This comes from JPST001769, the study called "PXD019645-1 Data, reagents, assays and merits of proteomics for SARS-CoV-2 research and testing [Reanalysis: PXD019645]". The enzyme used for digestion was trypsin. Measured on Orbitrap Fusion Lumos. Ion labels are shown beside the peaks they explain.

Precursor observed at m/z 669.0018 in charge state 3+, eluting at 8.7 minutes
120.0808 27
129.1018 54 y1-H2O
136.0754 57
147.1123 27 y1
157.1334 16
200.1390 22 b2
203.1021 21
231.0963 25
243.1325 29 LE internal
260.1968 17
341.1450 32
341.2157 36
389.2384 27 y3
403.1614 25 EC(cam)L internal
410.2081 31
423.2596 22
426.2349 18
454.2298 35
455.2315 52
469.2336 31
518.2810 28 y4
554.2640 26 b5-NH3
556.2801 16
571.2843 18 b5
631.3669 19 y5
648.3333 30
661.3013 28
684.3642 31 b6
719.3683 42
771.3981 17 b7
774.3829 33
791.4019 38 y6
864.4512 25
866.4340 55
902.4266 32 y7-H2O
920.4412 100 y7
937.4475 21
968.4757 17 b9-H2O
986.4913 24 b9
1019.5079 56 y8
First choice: AKEQNLSSQVEC(cam)LELEK (confident)
Modified residues: carbamidomethylation on C12; Formula: C83H141N23O32S; Precursor mass error: +0.1 ppm; Intensity explained: 47%; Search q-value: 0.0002